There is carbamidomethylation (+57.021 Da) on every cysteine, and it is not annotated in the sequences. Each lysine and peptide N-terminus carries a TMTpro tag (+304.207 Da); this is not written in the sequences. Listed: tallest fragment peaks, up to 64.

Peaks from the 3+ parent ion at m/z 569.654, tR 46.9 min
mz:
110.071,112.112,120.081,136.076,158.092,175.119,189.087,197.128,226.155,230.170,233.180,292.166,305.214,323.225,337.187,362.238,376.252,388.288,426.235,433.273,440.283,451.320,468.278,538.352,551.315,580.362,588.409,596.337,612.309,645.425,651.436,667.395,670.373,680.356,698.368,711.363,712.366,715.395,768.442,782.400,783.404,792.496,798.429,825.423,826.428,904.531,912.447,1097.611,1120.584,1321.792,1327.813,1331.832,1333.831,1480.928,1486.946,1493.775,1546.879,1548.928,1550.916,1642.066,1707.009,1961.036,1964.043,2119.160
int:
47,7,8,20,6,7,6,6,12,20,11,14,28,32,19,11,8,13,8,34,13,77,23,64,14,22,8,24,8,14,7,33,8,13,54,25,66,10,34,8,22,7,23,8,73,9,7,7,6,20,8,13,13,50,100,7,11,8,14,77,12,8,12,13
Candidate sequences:
  YTEQITSEK (99%)
Monoisotopic mass: 1705.9384 Da
Matched intensity: 32%
Observed mass: 1705.940 Da
Stretches of unproven order: T2-E3
Peak annotations: 451.320 y1, 580.362 y2, 667.395 y3, 768.442 y4, 468.278 b1, 698.368 b3, 826.428 b4, 551.315 b2-H2O, 680.356 b3-H2O, 440.283 a1, 670.373 a3, 798.429 a4, 136.076 imm. Y, 305.214 intact tag

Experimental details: The sample was taken from Rattus norvegicus. Sample conditions: material: hippocampus; time: young adult (8 weeks old at start); tmt mix: ethanol gavage and water gavage rats; fraction: 21. Cleaved with trypsin. The instrument in this experiment was Q Exactive HF.